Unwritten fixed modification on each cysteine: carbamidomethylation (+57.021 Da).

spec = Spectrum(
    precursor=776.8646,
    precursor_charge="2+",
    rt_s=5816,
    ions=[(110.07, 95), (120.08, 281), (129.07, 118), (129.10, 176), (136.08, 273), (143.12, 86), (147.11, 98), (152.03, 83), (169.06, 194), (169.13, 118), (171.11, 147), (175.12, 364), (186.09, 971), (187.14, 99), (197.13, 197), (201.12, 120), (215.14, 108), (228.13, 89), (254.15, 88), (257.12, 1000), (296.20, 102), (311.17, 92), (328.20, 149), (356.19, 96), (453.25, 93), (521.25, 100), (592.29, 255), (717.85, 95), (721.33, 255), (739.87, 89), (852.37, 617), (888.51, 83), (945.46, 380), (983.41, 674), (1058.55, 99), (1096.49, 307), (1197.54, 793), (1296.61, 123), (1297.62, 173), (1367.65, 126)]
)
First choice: GQAVTLMMEATNMR
Posterior probability: 0.99
Precursor error: -3.9 ppm
Intensity explained: 74%
Protein: Squalene synthase (fdft1, A0A8C4F7X0)
Protein positions: 319-332
Organism: Dicentrarchus labrax
Observed mass: 1551.715 Da
Order not fixed by the main ion series: G1-Q2, T11-M13
Fragment matches: 143.12 int(AV-CO) | 169.06 b2-NH3 | 171.11 int(AV) | 175.12 y1 | 186.09 b2 | 187.14 int(TL-CO) | 197.13 int(TL-H2O) | 201.12 int(VT) | 215.14 int(TL) | 257.12 b3 | 328.20 a4 | 356.19 b4 | 521.25 y4 | 592.29 y5 | 721.33 y6 | 852.37 y7 | 983.41 y8 | 1096.49 y9 | 1197.54 y10 | 1296.61 y11 | 1297.62 y11 isotope | 1367.65 y12

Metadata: Taxonomy: Dicentrarchus labrax. Digestion enzyme: trypsin. The mass spectrometer used for acquisition was Q Exactive.